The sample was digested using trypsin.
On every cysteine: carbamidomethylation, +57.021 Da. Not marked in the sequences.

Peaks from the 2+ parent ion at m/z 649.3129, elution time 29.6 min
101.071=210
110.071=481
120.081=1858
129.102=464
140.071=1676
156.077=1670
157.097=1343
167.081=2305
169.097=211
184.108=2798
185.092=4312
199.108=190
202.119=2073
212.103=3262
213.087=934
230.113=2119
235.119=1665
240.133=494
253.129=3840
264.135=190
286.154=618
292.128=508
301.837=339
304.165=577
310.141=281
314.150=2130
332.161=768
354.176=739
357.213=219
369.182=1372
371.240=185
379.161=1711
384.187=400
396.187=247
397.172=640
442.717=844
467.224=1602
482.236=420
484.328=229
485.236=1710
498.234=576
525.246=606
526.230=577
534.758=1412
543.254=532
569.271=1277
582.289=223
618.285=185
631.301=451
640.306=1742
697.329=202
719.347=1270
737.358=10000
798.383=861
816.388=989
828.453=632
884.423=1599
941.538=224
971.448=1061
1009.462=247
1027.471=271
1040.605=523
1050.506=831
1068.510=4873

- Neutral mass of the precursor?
  1296.611 Da, the result of (m/z minus 1.00728) times 2.

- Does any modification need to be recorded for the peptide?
  No modification to report.

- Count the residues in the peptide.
  It has 12 residues.

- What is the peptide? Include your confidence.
  1. QTPSFPASQTPH (confident, 99%)

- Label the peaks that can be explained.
  y(1) +H 156.077
y(2) +P 253.129
y(3) +T 354.176
y(4) +Q 482.236
y(5) +S 569.271
y(6) +A 640.306
y(7) +P 737.358
y(7) 2+ 369.182
y(8) +F 884.423
y(8) 2+ 442.717
y(9) +S 971.448
y(10) +P 1068.510
y(10) 2+ 534.758
b(2) +QT 230.113
b(8) 816.388
y(2)-H2O 235.119
y(7)-H2O 719.347
y(10)-H2O 1050.506
b(2)-H2O 212.103
b(2)-NH3 213.087
b(3)-NH3 310.141
b(4)-H2O 396.187
b(4)-NH3 397.172
b(5)-H2O 543.254
b(8)-H2O 798.383
b(10)-H2O 1027.471
a(1) 101.071
a(2) 202.119
internal PS-CO 157.097
internal PS-H2O 167.081
internal PA 169.097
internal PS 185.092
internal TP 199.108
internal PSF-H2O 314.150
internal PSF 332.161
internal PASQ 384.187
internal PASQT 485.236
internal PASQTP 582.289
imm. H 110.071
imm. F 120.081